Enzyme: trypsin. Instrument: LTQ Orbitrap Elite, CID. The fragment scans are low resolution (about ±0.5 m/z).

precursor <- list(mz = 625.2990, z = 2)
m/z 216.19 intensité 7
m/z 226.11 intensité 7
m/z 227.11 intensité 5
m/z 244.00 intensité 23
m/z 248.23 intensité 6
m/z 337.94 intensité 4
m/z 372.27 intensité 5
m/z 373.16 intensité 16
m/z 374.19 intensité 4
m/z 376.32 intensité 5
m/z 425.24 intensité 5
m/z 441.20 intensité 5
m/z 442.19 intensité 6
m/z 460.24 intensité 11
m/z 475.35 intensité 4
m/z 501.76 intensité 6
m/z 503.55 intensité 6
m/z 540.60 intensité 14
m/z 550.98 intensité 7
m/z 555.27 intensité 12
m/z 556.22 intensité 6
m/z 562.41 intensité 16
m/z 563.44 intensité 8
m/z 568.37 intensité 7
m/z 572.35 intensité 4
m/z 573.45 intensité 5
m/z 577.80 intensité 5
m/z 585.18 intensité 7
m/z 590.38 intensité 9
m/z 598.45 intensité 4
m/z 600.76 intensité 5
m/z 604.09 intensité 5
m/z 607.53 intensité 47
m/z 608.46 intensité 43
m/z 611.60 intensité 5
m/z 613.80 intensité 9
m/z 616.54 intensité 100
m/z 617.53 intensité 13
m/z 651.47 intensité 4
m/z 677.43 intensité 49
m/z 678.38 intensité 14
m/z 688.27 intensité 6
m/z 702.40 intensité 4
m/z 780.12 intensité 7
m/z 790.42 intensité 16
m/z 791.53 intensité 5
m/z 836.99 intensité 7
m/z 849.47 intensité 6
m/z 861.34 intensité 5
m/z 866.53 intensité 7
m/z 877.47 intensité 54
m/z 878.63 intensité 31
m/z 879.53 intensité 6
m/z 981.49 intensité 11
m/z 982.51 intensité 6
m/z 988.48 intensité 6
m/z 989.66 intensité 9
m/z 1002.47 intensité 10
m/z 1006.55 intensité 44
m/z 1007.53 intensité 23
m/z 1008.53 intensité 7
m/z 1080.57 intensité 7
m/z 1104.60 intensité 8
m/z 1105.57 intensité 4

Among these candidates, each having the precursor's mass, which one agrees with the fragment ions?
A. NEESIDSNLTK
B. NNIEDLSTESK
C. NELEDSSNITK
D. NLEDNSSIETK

Answer: A
For the b and y ions, the match counts are 15 for A, 2 for B, 10 for C and 4 for D.

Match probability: 99%
Matched peaks: a2 216.19, b2-H2O 226.11, b2 244.00, y2 248.23, b3 373.16, b3 isotope 374.19, b4-H2O 442.19, b4 460.24, y4 475.35, b5-H2O 555.27, y5 562.41, y10^2+ 568.37, parent-H2O^2+ 616.54, y6 677.43, y6 isotope 678.38, b6 688.27, y7 790.42, y7 isotope 791.53, a8 861.34, y8 877.47, y8 isotope 878.63, y9-H2O 988.48, b9 1002.47, y9 1006.55, y9 isotope 1007.53